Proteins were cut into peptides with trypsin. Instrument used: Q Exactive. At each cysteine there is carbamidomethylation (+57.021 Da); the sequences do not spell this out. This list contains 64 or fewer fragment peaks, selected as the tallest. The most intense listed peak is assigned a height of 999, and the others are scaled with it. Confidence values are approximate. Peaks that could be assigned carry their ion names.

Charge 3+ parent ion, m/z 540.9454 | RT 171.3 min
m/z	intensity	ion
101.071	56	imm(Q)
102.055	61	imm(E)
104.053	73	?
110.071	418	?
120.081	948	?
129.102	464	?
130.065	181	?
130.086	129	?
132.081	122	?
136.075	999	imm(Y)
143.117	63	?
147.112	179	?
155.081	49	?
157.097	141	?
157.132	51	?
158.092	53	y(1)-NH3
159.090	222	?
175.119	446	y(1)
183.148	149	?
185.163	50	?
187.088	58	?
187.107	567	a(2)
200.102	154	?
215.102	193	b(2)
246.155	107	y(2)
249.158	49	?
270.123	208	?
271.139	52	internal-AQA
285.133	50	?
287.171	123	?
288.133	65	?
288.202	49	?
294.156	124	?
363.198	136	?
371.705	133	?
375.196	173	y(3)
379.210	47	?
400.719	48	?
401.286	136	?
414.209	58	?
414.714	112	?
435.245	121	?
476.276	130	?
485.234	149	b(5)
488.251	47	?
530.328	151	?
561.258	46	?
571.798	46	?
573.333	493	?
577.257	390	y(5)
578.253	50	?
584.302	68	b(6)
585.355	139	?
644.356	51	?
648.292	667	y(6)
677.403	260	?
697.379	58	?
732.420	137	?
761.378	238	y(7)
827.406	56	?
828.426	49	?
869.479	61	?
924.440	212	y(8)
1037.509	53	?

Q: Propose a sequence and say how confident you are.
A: DVAQAVLYLASDEAR
Probability: 0.99
Alternatives: -

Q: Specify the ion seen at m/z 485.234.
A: The signal at m/z 485.234 corresponds to b(5), namely the first 5 residues (DVAQA), charge 1+.

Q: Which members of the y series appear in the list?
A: y1, y2, y3, y5, y6, y7 and y8.